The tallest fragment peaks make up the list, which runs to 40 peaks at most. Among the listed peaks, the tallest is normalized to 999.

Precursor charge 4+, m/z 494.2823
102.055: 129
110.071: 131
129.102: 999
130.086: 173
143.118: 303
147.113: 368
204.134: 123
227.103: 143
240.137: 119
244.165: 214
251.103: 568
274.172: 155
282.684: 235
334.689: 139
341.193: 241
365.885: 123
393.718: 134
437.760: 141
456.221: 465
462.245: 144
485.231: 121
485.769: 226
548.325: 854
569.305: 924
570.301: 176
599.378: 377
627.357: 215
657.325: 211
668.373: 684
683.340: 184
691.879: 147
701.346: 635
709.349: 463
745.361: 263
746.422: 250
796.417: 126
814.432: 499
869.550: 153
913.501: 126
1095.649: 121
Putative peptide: KVHNIESAPEAAKPLLEK
Reliability: 90%
Competing matches: none close
Modified residues: none
Molecular formula: C88H148N24O27
Calculated mass: 1973.0946 Da
Precursor mass error: +2.8 ppm
Bond coverage: 7 of 17
Protein match: Carboxymuconolactone decarboxylase (Celly_0373, F0RI82)
Termini: one end was not made by the enzyme
What each peak is: 147.113 (y1 +K), 599.378 (y5), 869.550 (y8 +AAK), 1095.649 (y10 +PE), 548.325 (y10++), 365.885 (y10+++), 627.357 (y12++ +SA), 691.879 (y13++ +E), 240.137 (b4++), 129.102 (y1-H2O), 130.086 (y1-NH3), 462.245 (b4-NH3), 102.055 (Imm-E), 110.071 (Imm-H)

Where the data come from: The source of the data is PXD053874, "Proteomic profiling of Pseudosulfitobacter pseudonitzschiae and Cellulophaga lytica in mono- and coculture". Species listed for the study: Cellulophaga lytica and Pseudosulfitobacter pseudonitzschiae. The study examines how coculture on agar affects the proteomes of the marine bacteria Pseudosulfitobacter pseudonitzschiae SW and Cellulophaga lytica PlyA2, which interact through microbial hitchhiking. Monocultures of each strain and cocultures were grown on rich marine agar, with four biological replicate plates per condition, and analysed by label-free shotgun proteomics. Conditions of this sample: material: cells from agar colonies; medium: RMAR agar (1.2% agar). Proteolytic enzyme: trypsin. MS/MS on Orbitrap Exploris 480, fragmentation by HCD.